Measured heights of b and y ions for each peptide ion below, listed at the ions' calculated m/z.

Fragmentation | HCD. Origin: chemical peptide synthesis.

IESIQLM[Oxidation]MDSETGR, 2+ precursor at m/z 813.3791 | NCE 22
- mass=175.119, height=6 (y1)
- mass=232.140, height=21 (y2)
- mass=243.134, height=52 (b2)
- mass=330.166, height=47 (b3)
- mass=333.188, height=29 (y3)
- mass=443.250, height=23 (b4)
- mass=462.231, height=12 (y4)
- mass=471.686, height=2 (y8^2)
- mass=528.228, height=2 (y9^2)
- mass=549.263, height=25 (y5)
- mass=571.309, height=43 (b5)
- mass=592.258, height=30 (y10^2)
- mass=648.800, height=24 (y11^2)
- mass=664.290, height=33 (y6)
- mass=684.393, height=26 (b6)
- mass=692.316, height=66 (y12^2)
- mass=756.837, height=15 (y13^2)
- mass=795.330, height=41 (y7)
- mass=831.428, height=8 (b7)
- mass=942.366, height=100 (y8)
- mass=962.469, height=7 (b8)
- mass=1055.450, height=88 (y9)
- mass=1077.495, height=8 (b9)
- mass=1164.527, height=3 (b10)
- mass=1183.508, height=88 (y10)
- mass=1293.570, height=5 (b11)
- mass=1296.592, height=10 (y11)
- mass=1383.624, height=32 (y12)
- mass=1394.618, height=3 (b12)
- mass=1451.639, height=1 (b13)
- mass=1512.667, height=2 (y13)

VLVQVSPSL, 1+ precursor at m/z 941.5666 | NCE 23
- mass=213.160, height=5 (b2)
- mass=312.228, height=6 (b3)
- mass=316.187, height=17 (y3)
- mass=403.219, height=24 (y4)
- mass=440.287, height=43 (b4)
- mass=502.287, height=9 (y5)
- mass=539.355, height=68 (b5)
- mass=626.387, height=100 (b6)
- mass=630.346, height=19 (y6)
- mass=723.440, height=4 (b7)
- mass=729.414, height=11 (y7)
- mass=810.472, height=7 (b8)

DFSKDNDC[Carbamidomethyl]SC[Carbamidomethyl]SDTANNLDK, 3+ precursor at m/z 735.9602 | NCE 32
- mass=147.113, height=16 (y1)
- mass=262.140, height=46 (y2)
- mass=263.103, height=46 (b2)
- mass=350.135, height=11 (b3)
- mass=375.224, height=18 (y3)
- mass=489.267, height=29 (y4)
- mass=569.246, height=7 (y10^2)
- mass=593.257, height=11 (b5)
- mass=603.310, height=48 (y5)
- mass=674.347, height=64 (y6)
- mass=707.299, height=16 (b6)
- mass=775.394, height=67 (y7)
- mass=822.326, height=43 (b7)
- mass=890.421, height=62 (y8)
- mass=972.389, height=9 (y17^2)
- mass=977.453, height=100 (y9)
- mass=982.357, height=14 (b8)
- mass=1069.389, height=11 (b9)
- mass=1137.484, height=29 (y10)
- mass=1224.516, height=18 (y11)

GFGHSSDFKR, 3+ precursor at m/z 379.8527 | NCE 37
- mass=175.119, height=100 (y1)
- mass=205.097, height=10 (b2)
- mass=225.645, height=42 (y3^2)
- mass=303.214, height=81 (y2)
- mass=326.674, height=2 (y5^2)
- mass=438.720, height=3 (y7^2)
- mass=450.282, height=47 (y3)
- mass=467.230, height=2 (y8^2)
- mass=565.309, height=12 (y4)
- mass=652.341, height=26 (y5)
- mass=739.373, height=68 (y6)

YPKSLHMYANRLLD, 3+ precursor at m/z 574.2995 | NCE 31
- mass=134.045, height=4 (y1)
- mass=247.129, height=4 (y2)
- mass=261.123, height=15 (b2)
- mass=363.700, height=46 (b6^2)
- mass=389.218, height=4 (b3)
- mass=429.221, height=35 (b7^2)
- mass=476.250, height=4 (b4)
- mass=498.253, height=4 (y8^2)
- mass=510.752, height=8 (b8^2)
- mass=566.782, height=21 (y9^2)
- mass=623.324, height=4 (y10^2)
- mass=630.357, height=17 (y5)
- mass=666.840, height=27 (y11^2)
- mass=681.343, height=4 (b11^2)
- mass=701.394, height=60 (y6)
- mass=726.393, height=29 (b6)
- mass=730.888, height=77 (y12^2)
- mass=737.885, height=4 (b12^2)
- mass=779.414, height=100 (y13^2)
- mass=857.434, height=6 (b7)
- mass=864.457, height=83 (y7)
- mass=995.498, height=40 (y8)
- mass=1132.557, height=6 (y9)
- mass=1245.641, height=2 (y10)
- mass=1332.673, height=4 (y11)

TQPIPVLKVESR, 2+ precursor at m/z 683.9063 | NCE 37
- mass=175.119, height=5 (y1)
- mass=230.114, height=58 (b2)
- mass=262.151, height=18 (y2)
- mass=327.166, height=8 (b3)
- mass=366.224, height=2 (y6^2)
- mass=391.194, height=4 (y3)
- mass=415.758, height=2 (y7^2)
- mass=440.250, height=1 (b4)
- mass=464.285, height=38 (y8^2)
- mass=490.262, height=9 (y4)
- mass=520.827, height=1 (y9^2)
- mass=618.357, height=12 (y5)
- mass=731.441, height=22 (y6)
- mass=830.509, height=6 (y7)
- mass=927.562, height=100 (y8)
- mass=1040.646, height=5 (y9)
- mass=1137.699, height=58 (y10)

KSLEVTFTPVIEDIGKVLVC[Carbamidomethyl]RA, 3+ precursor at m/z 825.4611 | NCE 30
- mass=216.134, height=14 (b2)
- mass=246.156, height=8 (y2)
- mass=329.218, height=9 (b3)
- mass=406.187, height=17 (y3)
- mass=423.255, height=7 (y7^2)
- mass=451.766, height=19 (y8^2)
- mass=453.750, height=6 (b8^2)
- mass=458.261, height=22 (b4)
- mass=502.277, height=6 (b9^2)
- mass=505.255, height=29 (y4)
- mass=508.308, height=32 (y9^2)
- mass=551.811, height=6 (b10^2)
- mass=557.329, height=36 (b5)
- mass=565.821, height=23 (y10^2)
- mass=608.353, height=6 (b11^2)
- mass=618.339, height=60 (y5)
- mass=630.342, height=18 (y11^2)
- mass=658.377, height=18 (b6)
- mass=686.884, height=21 (y12^2)
- mass=717.408, height=65 (y6)
- mass=730.388, height=23 (b13^2)
- mass=784.945, height=100 (y14^2)
- mass=805.445, height=22 (b7)
- mass=835.469, height=57 (y15^2)
- mass=845.503, height=17 (y7)
- mass=902.524, height=75 (y8)
- mass=906.493, height=51 (b8)
- mass=909.003, height=38 (y16^2)
- mass=929.022, height=14 (b17^2)
- mass=959.527, height=90 (y17^2)
- mass=985.564, height=7 (b18^2)
- mass=1009.061, height=38 (y18^2)
- mass=1015.608, height=20 (y9)
- mass=1073.583, height=37 (y19^2)
- mass=1102.614, height=35 (b10)
- mass=1130.125, height=22 (y20^2)
- mass=1130.635, height=40 (y10)
- mass=1173.641, height=27 (y21^2)
- mass=1215.698, height=8 (b11)
- mass=1259.678, height=23 (y11)
- mass=1459.768, height=6 (b13)

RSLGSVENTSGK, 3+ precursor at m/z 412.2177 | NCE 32
- mass=147.113, height=13 (y1)
- mass=204.134, height=28 (y2)
- mass=244.140, height=7 (b2)
- mass=291.166, height=33 (y3)
- mass=357.224, height=10 (b3)
- mass=392.214, height=23 (y4)
- mass=414.246, height=34 (b4)
- mass=501.278, height=100 (b5)
- mass=506.257, height=32 (y5)
- mass=600.346, height=23 (b6)
- mass=635.299, height=38 (y6)
- mass=729.389, height=7 (b7)
- mass=734.368, height=4 (y7)
- mass=843.432, height=2 (b8)

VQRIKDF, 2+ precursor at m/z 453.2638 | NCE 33
- mass=166.086, height=99 (y1)
- mass=228.134, height=22 (b2)
- mass=281.113, height=45 (y2)
- mass=313.211, height=8 (b5^2)
- mass=370.724, height=95 (b6^2)
- mass=384.235, height=59 (b3)
- mass=403.730, height=15 (y6^2)
- mass=409.208, height=15 (y3)
- mass=497.319, height=33 (b4)
- mass=625.414, height=100 (b5)
- mass=678.393, height=47 (y5)
- mass=740.441, height=46 (b6)
- mass=806.452, height=73 (y6)

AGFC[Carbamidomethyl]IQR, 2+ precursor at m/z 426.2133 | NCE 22
- mass=129.066, height=9 (b2)
- mass=175.119, height=12 (y1)
- mass=276.134, height=9 (b3)
- mass=288.650, height=13 (y4^2)
- mass=303.178, height=23 (y2)
- mass=362.184, height=86 (y5^2)
- mass=390.695, height=18 (y6^2)
- mass=416.262, height=48 (y3)
- mass=436.165, height=6 (b4)
- mass=549.249, height=2 (b5)
- mass=576.292, height=100 (y4)
- mass=677.308, height=2 (b6)
- mass=723.361, height=29 (y5)
- mass=780.382, height=27 (y6)

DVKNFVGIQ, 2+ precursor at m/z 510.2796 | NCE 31
- mass=147.076, height=100 (y1)
- mass=215.103, height=3 (b2)
- mass=260.160, height=8 (y2)
- mass=317.182, height=4 (y3)
- mass=343.198, height=2 (b3)
- mass=352.192, height=1 (b6^2)
- mass=416.250, height=2 (y4)
- mass=457.241, height=3 (b4)
- mass=604.309, height=7 (b5)
- mass=703.377, height=7 (b6)
- mass=760.399, height=17 (b7)
- mass=805.457, height=11 (y7)
- mass=873.483, height=9 (b8)

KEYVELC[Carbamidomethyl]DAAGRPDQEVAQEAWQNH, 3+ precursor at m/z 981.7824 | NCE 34
- mass=156.077, height=100 (y1)
- mass=258.145, height=12 (b2)
- mass=270.120, height=37 (y2)
- mass=398.178, height=9 (y3)
- mass=421.208, height=15 (b3)
- mass=520.277, height=10 (b4)
- mass=584.258, height=14 (y4)
- mass=649.319, height=7 (b5)
- mass=655.295, height=11 (y5)
- mass=762.403, height=6 (b6)
- mass=784.337, height=5 (y6)
- mass=802.872, height=5 (b14^2)
- mass=918.425, height=4 (y16^2)
- mass=931.423, height=9 (b16^2)
- mass=953.943, height=9 (y17^2)
- mass=983.433, height=6 (y8)
- mass=1011.457, height=3 (y18^2)
- mass=1016.476, height=8 (b18^2)
- mass=1037.461, height=5 (b8)
- mass=1091.472, height=6 (y19^2)
- mass=1108.498, height=4 (b9)
- mass=1145.026, height=3 (b20^2)
- mass=1148.014, height=8 (y20^2)
- mass=1180.545, height=6 (b21^2)
- mass=1212.535, height=8 (y21^2)